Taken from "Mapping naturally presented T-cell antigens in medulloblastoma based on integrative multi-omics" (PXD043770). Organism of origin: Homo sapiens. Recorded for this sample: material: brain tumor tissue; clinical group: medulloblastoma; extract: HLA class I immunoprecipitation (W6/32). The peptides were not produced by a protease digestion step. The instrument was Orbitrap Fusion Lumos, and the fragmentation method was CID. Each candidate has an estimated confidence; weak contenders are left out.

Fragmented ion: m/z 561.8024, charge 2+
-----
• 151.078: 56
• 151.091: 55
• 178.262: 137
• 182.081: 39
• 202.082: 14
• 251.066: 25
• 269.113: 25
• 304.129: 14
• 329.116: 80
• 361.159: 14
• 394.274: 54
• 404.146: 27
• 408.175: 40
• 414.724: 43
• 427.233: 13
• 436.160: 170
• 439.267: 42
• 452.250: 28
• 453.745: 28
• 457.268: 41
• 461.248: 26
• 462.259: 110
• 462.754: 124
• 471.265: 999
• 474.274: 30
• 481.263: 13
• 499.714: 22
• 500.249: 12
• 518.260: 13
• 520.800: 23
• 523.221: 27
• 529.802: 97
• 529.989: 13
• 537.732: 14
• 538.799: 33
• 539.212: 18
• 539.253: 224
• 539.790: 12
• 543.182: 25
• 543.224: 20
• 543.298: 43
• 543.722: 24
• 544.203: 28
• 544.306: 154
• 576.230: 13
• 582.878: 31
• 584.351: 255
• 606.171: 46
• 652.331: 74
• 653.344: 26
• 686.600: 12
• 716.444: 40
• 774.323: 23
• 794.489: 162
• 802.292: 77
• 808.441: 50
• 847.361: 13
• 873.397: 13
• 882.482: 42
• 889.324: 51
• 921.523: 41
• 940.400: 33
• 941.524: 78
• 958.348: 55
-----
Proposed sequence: SNLRLPLM(ox)Y - 99%
Modifications: oxidation on M8; Matched intensity: 56%; Backbone bonds with an ion: 6 of 8; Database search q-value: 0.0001; Source protein: Seizure 6-like protein (SEZ6L, Q9BYH1); Location: 986-994; Protein's organism: Homo sapiens
Assignments: y1 at 182.08, y2 at 329.12, y4 at 539.25, y5 at 652.33, y6 at 808.44, y7 at 921.52, b2 at 202.08, b4 at 471.27, b5 at 584.35, b7 at 794.49, b8 at 941.52, b8-H2O++ at 462.26, b8-NH3++ at 462.75, p-CH4SO++ at 529.80